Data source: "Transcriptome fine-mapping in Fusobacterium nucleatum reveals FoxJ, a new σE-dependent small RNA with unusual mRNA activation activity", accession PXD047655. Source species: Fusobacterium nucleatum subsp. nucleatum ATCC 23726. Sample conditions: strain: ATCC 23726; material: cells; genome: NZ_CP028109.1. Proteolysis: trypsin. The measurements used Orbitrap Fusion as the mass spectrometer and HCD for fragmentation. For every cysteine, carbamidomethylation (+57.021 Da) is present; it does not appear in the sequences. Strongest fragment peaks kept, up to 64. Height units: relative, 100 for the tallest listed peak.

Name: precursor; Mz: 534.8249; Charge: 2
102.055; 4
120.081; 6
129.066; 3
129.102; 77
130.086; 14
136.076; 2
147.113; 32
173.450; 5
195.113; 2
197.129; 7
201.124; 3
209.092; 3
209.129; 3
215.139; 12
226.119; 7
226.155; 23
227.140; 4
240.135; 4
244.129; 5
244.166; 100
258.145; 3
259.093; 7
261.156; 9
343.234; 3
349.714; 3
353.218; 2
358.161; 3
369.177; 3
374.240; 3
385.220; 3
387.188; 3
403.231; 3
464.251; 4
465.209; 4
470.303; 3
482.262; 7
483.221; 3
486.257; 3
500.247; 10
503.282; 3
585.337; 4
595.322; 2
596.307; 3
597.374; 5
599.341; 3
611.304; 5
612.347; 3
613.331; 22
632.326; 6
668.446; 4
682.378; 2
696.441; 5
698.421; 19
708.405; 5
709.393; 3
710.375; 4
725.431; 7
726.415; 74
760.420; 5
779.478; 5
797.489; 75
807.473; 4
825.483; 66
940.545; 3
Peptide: EVRDILVPK (99%)
Molecular formula: C48H85N13O14; Monoisotopic mass: 1067.6339 Da; Precursor error: +1.3 ppm; Share of listed intensity explained: 77%; Backbone bonds with an ion: 7 of 8; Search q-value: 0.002; Protein match: Pyruvate synthase (nifJ, D5RD18); Residues: 934-942; Stretches of unproven order: V2-R3
Matched peaks: 102.055 [a1] | 129.102 [y1-H2O] | 130.086 [y1-NH3] | 147.113 [y1] | 197.129 [internal-VP] | 201.124 [a2] | 226.155 [y2-H2O] | 227.140 [y2-NH3] | 244.166 [y2] | 343.234 [y3] | 385.220 [b3] | 470.303 [y8++] | 483.221 [b4-NH3] | 500.247 [b4] | 585.337 [a5] | 595.322 [b5-H2O] | 596.307 [b5-NH3] | 613.331 [b5] | 698.421 [a6] | 708.405 [b6-H2O] | 709.393 [b6-NH3] | 726.415 [b6] | 797.489 [a7] | 807.473 [b7-H2O] | 825.483 [b7]